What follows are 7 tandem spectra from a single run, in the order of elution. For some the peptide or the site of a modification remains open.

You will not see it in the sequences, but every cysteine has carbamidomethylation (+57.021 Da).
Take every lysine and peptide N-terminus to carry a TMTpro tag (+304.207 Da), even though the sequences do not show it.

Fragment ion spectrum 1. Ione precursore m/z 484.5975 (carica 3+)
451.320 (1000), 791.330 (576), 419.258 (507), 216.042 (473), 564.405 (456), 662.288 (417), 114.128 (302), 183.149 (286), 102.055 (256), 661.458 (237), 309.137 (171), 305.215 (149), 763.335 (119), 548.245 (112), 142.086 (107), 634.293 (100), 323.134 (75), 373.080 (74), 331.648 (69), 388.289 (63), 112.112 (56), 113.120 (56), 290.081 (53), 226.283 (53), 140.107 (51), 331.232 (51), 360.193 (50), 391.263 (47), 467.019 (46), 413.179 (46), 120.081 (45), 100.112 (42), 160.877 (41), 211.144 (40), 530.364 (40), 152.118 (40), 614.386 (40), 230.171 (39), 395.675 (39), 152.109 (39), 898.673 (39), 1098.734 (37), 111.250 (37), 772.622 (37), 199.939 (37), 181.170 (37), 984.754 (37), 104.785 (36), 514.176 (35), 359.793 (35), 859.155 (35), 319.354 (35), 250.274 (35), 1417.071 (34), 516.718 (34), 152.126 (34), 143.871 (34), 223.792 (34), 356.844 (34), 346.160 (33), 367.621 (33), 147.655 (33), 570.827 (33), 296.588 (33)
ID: T[Phospho]MSSPIK
Estimated confidence: very weak, 30%
Competing matches: TMSS[Phospho]PIK (very weak, 20%); TMS[Phospho]SPIK (very weak, 15%)
The peaks do not settle the modification site.
Peak identities, taking the likeliest candidate: 305.215 tag ion; 331.232 y3^2; 451.320 y1; 564.405 y2; 661.458 y3; 763.335 a4; 791.330 b4

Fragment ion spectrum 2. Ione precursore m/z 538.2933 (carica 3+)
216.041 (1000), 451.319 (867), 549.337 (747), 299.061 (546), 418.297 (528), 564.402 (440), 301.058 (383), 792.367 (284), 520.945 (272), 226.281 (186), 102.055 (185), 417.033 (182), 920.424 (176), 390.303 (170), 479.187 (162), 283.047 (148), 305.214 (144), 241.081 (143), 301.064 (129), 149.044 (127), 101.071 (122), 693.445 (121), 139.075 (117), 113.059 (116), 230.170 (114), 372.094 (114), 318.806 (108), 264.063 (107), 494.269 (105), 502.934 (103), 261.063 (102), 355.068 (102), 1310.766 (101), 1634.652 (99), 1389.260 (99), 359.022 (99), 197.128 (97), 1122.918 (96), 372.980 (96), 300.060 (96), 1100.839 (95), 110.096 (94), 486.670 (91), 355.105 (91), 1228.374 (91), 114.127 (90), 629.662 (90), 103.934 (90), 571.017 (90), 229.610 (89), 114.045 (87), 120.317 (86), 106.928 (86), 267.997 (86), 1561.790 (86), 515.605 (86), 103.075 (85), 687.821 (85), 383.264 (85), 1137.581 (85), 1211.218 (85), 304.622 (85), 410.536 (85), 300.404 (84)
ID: LMY[Phospho]QELK
Estimated confidence: very strong, 99%
Peak identities: 101.071 Imm-Q; 102.055 Imm-E; 216.041 Imm-Y(ph); 305.214 tag ion; 390.303 a1; 418.297 b1; 451.319 y1; 549.337 b2; 564.402 y2; 693.445 y3; 792.367 b3; 920.424 b4

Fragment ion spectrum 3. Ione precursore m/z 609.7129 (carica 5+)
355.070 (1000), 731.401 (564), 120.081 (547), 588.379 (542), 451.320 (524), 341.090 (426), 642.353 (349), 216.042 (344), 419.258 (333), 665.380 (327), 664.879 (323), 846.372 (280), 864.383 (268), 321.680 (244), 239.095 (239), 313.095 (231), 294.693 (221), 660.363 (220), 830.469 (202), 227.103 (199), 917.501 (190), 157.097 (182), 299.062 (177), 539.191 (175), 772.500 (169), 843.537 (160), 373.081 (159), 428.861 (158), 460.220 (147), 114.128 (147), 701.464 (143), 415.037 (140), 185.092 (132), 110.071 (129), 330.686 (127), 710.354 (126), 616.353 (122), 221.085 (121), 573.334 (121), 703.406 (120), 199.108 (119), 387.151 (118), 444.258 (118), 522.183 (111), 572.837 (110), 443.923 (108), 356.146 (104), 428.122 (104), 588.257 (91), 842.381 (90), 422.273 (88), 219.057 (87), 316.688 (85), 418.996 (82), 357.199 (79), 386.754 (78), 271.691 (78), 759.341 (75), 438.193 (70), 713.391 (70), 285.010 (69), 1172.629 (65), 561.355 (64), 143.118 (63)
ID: GGPGSAVSPY[Phospho]PTFNPSSDVAALHK
Estimated confidence: strong, 85%
Competing matches: GGPGSAVSPYPT[Phospho]FNPSSDVAALHK (very weak, 10%)
The peaks do not settle the modification site.
Peak identities, taking the likeliest candidate: 110.071 Imm-H; 120.081 Imm-F; 157.097 int(SP-CO); 185.092 int(SP); 199.108 int(PT); 216.042 Imm-Y(ph); 294.693 y2^2; 313.095 int(PY[Phospho]-CO); 341.090 int(PY[Phospho]); 386.754 y4^2; 387.151 int(PSSD); 419.258 b2; 422.273 y5^2; 428.122 int(SPY[Phospho]); 451.320 y1; 460.220 int(PTFN); 539.191 int(PY[Phospho]PT); 572.837 y8^2; 573.334 b4; 588.379 y2; 616.353 y9^2; 642.353 b5-H2O; 660.363 b5; 664.879 y10^2; 665.380 y10^2 M+1; 701.464 y3; 703.406 a6; 713.391 b6-H2O; 731.401 b6; 772.500 y4; 830.469 b7; 843.537 y5; 917.501 b8

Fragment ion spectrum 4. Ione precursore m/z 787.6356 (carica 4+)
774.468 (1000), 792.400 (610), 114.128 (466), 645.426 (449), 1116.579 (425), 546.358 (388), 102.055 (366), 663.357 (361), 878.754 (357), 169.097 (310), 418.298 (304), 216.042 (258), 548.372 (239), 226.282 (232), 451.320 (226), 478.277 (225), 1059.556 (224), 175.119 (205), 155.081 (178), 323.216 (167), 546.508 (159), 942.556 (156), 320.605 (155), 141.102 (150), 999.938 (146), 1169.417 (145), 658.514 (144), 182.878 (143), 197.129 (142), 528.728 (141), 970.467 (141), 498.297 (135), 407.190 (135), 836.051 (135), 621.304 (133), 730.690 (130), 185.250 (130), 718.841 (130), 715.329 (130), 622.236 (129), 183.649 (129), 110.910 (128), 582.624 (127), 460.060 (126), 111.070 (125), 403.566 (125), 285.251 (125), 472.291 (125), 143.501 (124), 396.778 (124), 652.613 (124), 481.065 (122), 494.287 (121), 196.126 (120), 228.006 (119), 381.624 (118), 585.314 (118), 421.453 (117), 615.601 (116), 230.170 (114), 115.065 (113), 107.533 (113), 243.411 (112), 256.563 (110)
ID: LQVEPAVDTSGVQCY[Phospho]GPGIEGQGVFR
Estimated confidence: moderate, 80%
Competing matches: LQVEPAVDT[Phospho]SGVQCYGPGIEGQGVFR (very weak, 5%)
The peaks do not settle the modification site.
Peak identities, taking the likeliest candidate: 102.055 Imm-E; 175.119 y1; 216.042 Imm-Y(ph); 418.298 b1; 478.277 y4; 546.358 b2; 645.426 b3; 663.357 y6; 774.468 b4; 792.400 y7; 942.556 b6; 1059.556 y10; 1116.579 y11

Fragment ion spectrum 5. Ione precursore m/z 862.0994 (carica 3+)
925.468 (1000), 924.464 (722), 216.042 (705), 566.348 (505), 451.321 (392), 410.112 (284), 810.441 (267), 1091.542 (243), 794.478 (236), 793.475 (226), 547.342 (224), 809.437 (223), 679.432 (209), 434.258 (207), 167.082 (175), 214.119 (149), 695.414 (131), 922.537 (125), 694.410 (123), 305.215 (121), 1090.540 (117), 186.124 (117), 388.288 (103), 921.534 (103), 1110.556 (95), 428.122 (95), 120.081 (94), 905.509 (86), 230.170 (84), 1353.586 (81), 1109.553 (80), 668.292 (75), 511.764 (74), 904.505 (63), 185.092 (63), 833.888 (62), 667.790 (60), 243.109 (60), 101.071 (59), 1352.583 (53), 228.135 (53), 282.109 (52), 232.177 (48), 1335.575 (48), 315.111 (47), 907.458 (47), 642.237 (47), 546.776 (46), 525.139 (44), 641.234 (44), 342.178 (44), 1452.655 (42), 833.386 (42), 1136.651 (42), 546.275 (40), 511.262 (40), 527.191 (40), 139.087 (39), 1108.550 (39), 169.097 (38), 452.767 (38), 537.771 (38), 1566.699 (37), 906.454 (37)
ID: ELFDDPSY[Phospho]VNVQNLDK
Estimated confidence: strong, 95%
Peak identities: 101.071 Imm-Q; 120.081 Imm-F; 216.042 Imm-Y(ph); 305.215 tag ion; 342.178 int(NVQ); 410.112 int(PSY[Phospho]-H2O); 428.122 int(PSY[Phospho]); 434.258 b1; 451.321 y1; 527.191 int(PSY[Phospho]V); 547.342 b2; 566.348 y2; 641.234 int(PSY[Phospho]VN); 679.432 y3; 694.410 b3; 793.475 y4; 809.437 b4; 904.505 y5-NH3; 906.454 b5-H2O; 921.534 y5; 924.464 b5; 1090.540 b7-H2O; 1108.550 b7

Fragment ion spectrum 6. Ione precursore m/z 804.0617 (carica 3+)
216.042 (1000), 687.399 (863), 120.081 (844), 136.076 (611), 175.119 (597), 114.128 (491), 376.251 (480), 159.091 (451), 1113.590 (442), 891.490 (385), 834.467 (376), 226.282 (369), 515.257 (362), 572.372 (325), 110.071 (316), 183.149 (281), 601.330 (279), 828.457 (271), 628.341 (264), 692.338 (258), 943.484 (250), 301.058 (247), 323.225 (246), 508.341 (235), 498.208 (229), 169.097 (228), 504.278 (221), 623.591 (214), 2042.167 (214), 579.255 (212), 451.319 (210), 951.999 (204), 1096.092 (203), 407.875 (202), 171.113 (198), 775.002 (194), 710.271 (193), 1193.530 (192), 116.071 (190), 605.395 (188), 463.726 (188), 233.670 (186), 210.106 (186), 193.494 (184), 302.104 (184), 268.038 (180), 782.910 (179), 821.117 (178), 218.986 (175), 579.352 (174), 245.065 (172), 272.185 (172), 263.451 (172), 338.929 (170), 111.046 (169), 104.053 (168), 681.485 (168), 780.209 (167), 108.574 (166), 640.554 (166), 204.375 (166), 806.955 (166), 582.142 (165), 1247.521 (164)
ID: APVDFGY[Phospho]VGIDSILEQM[Oxidation]R
Estimated confidence: moderate, 80%
Competing matches: APVDFGYVGIDS[Phospho]ILEQM[Oxidation]R (very weak, 10%)
The peaks do not settle the modification site.
Peak identities, taking the likeliest candidate: 104.053 Imm-M; 120.081 Imm-F; 136.076 Imm-Y; 175.119 y1; 216.042 Imm-Y(ph); 376.251 b1; 515.257 y4-CH4SO; 572.372 b3; 579.255 y4; 628.341 y5-CH4SO; 687.399 b4; 692.338 y5; 828.457 y7-CH4SO; 834.467 b5; 891.490 b6; 943.484 y8-CH4SO; 1113.590 y10-CH4SO

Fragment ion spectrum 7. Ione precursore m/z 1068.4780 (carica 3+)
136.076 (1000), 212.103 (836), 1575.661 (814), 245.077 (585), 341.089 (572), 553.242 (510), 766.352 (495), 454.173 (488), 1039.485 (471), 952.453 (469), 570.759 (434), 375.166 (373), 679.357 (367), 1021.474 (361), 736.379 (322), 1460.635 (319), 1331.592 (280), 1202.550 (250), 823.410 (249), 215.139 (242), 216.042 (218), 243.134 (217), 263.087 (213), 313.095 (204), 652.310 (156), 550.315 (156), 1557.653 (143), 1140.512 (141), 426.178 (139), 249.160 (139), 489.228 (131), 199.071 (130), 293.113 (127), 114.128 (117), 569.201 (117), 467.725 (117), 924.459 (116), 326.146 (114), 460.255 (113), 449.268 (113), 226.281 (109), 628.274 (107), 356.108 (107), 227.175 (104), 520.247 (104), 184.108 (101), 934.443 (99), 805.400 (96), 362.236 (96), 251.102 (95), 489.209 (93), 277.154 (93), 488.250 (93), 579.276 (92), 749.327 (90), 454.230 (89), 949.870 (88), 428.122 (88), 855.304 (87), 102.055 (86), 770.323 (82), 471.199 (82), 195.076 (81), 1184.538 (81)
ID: GSTEGSESYEEDPY[Phospho]LVVNPNYLLED
Estimated confidence: strong, 95%
Peak identities: 102.055 Imm-E; 136.076 Imm-Y; 184.108 int(NP-CO); 212.103 int(NP); 215.139 int(LE-CO); 216.042 Imm-Y(ph); 227.175 int(LL); 243.134 int(LE); 245.077 y2-H2O; 249.160 int(YL-CO); 251.102 int(SY); 263.087 y2; 277.154 int(YL); 293.113 int(YE); 313.095 int(PY[Phospho]-CO); 326.146 int(NPN); 341.089 int(PY[Phospho]); 362.236 b1; 375.166 int(PNY); 449.268 b2; 454.173 int(PY[Phospho]L); 488.250 int(PNYL); 489.209 int(NPNY); 550.315 b3; 553.242 int(PY[Phospho]LV); 569.201 int(DPY[Phospho]L); 652.310 int(PY[Phospho]LVV); 679.357 b4; 736.379 b5; 766.352 int(PY[Phospho]LVVN); 805.400 b6-H2O; 823.410 b6; 924.459 a7; 934.443 b7-H2O; 952.453 b7; 1021.474 b8-H2O; 1039.485 b8; 1184.538 b9-H2O; 1202.550 b9; 1331.592 b10; 1460.635 b11; 1557.653 b12-H2O; 1575.661 b12

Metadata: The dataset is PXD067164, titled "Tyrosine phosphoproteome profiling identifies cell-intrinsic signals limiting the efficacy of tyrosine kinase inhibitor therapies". The sample was prepared from Homo sapiens. Tyrosine phosphoproteome profiling of tyrosine kinase-driven non-small cell lung cancer cell lines that are tolerant or sensitive to genotype-matched kinase inhibitors (MET, ALK, EGFR), comparing basal and inhibitor-treated phosphotyrosine signaling. Each run is one TMTpro multiplex combining several cell lines and treatment conditions for one driver kinase. Sample conditions: material: cultured cancer cells; medium: RPMI-1640 with 10% FBS; extract: phosphotyrosine peptide immunoprecipitation then Fe-NTA enrichment. Enzyme used for proteolysis: trypsin. Mass spectrometer: Orbitrap Exploris 480. Fragmentation method: HCD.